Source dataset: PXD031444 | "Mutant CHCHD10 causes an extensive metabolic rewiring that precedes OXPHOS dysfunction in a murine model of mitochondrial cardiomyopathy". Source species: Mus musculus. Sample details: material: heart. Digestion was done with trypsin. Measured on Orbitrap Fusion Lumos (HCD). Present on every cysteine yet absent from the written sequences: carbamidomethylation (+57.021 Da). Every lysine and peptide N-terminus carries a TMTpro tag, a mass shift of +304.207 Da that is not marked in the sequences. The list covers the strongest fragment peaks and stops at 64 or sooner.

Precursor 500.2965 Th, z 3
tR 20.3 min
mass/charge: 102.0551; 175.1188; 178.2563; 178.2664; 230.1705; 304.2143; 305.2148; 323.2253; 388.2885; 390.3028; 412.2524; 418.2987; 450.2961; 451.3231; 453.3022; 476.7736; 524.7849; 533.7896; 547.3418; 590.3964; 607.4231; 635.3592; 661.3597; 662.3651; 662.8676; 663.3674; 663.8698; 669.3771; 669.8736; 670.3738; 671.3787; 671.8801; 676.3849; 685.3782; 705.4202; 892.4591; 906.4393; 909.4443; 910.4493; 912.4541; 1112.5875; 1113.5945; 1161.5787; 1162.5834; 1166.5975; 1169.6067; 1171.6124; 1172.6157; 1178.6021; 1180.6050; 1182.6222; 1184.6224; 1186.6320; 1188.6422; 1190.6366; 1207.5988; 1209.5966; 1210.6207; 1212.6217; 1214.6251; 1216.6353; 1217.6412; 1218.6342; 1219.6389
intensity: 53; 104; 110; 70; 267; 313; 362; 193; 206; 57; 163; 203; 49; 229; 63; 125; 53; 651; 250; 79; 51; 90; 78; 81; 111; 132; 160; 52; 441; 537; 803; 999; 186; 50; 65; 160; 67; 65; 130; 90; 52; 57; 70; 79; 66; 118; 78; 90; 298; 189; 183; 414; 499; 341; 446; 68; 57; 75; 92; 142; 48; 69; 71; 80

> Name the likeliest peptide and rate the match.
LEETDRK
Match probability: 99%

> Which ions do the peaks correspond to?
451.3231 = y1, 607.4231 = y2, 304.2143 = y2 2+, 412.2524 = y4 2+, 476.7736 = y5 2+, 418.2987 = b1, 547.3418 = b2, 676.3849 = b3, 892.4591 = b5, 524.7849 = b6 2+, 590.3964 = y2-NH3, 705.4202 = y3-NH3, 390.3028 = a1, 102.0551 = immonium E, 305.2148 = intact tag

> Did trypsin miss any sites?
1, C-terminal to R6.

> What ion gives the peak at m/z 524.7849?
The ion at m/z 524.7849 is b6 2+, corresponding to the first 6 residues (LEETDR), charge 2+.

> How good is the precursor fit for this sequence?
Theory gives m/z 500.2955; the error is then +1.9 ppm.